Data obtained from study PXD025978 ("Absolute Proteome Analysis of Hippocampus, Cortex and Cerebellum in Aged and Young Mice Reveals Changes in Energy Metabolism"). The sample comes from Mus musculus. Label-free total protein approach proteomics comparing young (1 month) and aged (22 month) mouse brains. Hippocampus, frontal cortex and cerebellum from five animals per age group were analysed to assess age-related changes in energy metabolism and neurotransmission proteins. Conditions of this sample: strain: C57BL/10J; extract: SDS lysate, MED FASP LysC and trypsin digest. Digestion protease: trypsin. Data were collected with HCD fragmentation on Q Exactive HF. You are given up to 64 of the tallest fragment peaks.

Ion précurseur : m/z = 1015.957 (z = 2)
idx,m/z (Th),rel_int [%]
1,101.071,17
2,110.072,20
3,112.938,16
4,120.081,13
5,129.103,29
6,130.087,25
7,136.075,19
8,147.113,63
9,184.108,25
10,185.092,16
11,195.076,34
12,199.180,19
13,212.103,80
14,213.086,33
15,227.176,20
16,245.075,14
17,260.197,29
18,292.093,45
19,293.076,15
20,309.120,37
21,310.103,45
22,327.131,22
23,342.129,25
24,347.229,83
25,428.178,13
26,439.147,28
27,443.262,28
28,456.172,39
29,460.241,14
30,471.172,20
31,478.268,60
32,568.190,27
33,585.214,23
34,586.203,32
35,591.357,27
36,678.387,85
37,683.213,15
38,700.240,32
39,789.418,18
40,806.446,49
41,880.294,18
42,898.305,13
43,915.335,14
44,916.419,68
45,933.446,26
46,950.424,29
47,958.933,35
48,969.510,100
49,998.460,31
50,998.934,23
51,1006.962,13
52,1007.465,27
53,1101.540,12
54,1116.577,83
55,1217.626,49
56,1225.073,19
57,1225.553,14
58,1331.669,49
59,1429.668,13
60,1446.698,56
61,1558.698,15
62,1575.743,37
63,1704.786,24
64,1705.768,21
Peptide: NPDEEDNTFYQSLMSLK
Assignment confidence: confident
Runners-up: none in contention
Mods: none
Molecular formula: C87H131N21O33S
Intensity explained: 78%
Source protein: Latexin (Lxn, P70202)
Protein positions: 98-114
Organism: Mus musculus
Neutral mass: 2029.899 Da
Residues the ladder does not order: none
Marked peaks: immonium Q = 101.071 | immonium F = 120.081 | y1-H2O = 129.103 | y1-NH3 = 130.087 | immonium Y = 136.075 | y1 = 147.113 | a2 = 184.108 | PD-CO internal = 185.092 | b2-NH3 = 195.076 | b2 = 212.103 | PD internal = 213.086 | DE internal = 245.075 | y2 = 260.197 | b3-H2O = 309.120 | b3-NH3 = 310.103 | b3 = 327.131 | PDE internal = 342.129 | y3 = 347.229 | a4 = 428.178 | b4-NH3 = 439.147 | b4 = 456.172 | PDEE internal = 471.172 | y4 = 478.268 | b5-NH3 = 568.190 | b5 = 585.214 | PDEED internal = 586.203 | y5 = 591.357 | y6 = 678.387 | b6-NH3 = 683.213 | b6 = 700.240 | y7-NH3 = 789.418 | y7 = 806.446 | b8-NH3 = 898.305 | b8 = 915.335 | y16-NH3 2+ = 950.424 | y16 2+ = 958.933 | y8 = 969.510 | y9 = 1116.577 | y10 = 1217.626 | y11 = 1331.669 | y12-NH3 = 1429.668 | y12 = 1446.698 | y13-NH3 = 1558.698 | y13 = 1575.743 | y14 = 1704.786